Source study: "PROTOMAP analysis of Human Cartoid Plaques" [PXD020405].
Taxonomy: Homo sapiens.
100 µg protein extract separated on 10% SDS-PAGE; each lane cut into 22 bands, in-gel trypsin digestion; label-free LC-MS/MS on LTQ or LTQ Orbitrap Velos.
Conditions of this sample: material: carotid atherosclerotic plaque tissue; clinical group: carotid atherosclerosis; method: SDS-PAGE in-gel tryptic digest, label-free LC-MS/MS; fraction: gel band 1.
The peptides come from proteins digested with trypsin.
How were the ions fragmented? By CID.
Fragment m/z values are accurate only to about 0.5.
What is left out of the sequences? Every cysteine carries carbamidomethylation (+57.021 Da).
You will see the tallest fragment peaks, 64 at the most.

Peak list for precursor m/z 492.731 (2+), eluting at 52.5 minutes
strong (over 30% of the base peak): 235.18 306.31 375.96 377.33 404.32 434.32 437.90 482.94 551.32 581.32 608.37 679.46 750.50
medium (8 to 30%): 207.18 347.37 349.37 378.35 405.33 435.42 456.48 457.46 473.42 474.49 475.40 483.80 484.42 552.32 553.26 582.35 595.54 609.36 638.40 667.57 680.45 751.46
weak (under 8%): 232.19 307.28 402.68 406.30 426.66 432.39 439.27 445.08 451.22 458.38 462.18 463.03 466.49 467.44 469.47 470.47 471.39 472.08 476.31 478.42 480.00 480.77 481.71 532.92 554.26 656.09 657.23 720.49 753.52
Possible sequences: no peptide assigned